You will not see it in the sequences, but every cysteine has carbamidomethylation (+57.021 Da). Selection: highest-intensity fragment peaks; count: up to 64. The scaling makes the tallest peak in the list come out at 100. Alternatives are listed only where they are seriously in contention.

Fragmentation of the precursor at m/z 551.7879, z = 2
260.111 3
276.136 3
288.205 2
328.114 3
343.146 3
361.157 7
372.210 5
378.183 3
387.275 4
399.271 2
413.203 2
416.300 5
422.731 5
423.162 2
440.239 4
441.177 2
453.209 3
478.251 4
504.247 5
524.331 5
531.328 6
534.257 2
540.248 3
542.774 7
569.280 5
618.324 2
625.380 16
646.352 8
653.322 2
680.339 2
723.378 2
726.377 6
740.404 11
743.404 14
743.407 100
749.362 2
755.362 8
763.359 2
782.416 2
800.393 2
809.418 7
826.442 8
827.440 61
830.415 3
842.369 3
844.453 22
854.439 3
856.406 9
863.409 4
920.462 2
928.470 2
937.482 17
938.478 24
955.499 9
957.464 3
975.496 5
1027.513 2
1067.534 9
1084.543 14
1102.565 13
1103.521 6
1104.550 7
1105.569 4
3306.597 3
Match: FQSDTHVLR - 99%
Modifications: none; Calculated monoisotopic mass: 1101.5567 Da; Mass error: +4.1 ppm; Bond coverage: 8 of 8; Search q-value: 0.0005; Measured neutral mass: 1101.561 Da; Stretches of unproven order: none
Peak identities: 288.205 = y2; 387.275 = y3; 524.331 = y4; 625.380 = y5; 740.404 = y6; 827.440 = y7; 955.499 = y8; 478.251 = y8++; 276.136 = b2; 928.470 = b8; 723.378 = y6-NH3; 809.418 = y7-H2O; 937.482 = y8-H2O; 938.478 = y8-NH3; 542.774 = precursor-H2O++; 1102.565 = precursor; 441.177 = internal-SDTH; 453.209 = internal-DTHV

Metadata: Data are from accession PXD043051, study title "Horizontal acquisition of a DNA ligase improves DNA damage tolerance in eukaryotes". Species of origin: Adineta vaga. Sample details: material: whole animal soluble protein extract. Protease: trypsin. Instrument for these spectra: timsTOF Pro.